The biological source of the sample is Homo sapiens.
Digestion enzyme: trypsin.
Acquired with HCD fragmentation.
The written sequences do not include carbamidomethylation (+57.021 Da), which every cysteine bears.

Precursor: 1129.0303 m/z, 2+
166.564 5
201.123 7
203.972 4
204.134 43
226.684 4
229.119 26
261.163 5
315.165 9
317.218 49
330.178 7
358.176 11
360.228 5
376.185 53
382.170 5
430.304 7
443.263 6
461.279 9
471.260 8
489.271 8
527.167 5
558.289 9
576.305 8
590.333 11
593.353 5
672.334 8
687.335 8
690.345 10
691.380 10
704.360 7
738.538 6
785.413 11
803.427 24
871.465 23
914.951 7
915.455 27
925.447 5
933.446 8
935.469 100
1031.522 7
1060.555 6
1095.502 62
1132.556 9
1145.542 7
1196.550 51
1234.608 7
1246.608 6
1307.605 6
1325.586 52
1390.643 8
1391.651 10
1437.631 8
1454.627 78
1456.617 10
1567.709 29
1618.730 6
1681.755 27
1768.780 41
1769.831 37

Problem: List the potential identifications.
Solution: EVFLSNLEETCPM(ox)TCILGK
Match confidence: almost certain
Next best: n/a

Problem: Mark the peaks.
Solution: y2 (204.134) | y3 (317.218) | y4 (430.304) | y5 (590.333) | y6 (691.380) | y8 (935.469) | y9 (1095.502) | y10 (1196.550) | y11 (1325.586) | y12 (1454.627) | y13 (1567.709) | y14 (1681.755) | y15 (1768.780) | b2 (229.119) | b3 (376.185) | b4 (489.271) | b5 (576.305) | b6 (690.345) | b7 (803.427) | y8-CH4SO (871.465) | y10-CH4SO (1132.556) | b3-H2O (358.176) | b4-H2O (471.260) | b5-H2O (558.289) | b6-H2O (672.334) | b7-H2O (785.413) | b8-NH3 (915.455) | b10-NH3 (1145.542) | a2 (201.123) | internal LSN (315.165) | internal VFL (360.228)

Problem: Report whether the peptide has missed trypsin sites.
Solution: Zero.

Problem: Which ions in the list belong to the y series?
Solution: y2, y3, y4, y5, y6, y8, y9, y10, y11, y12, y13, y14 and y15.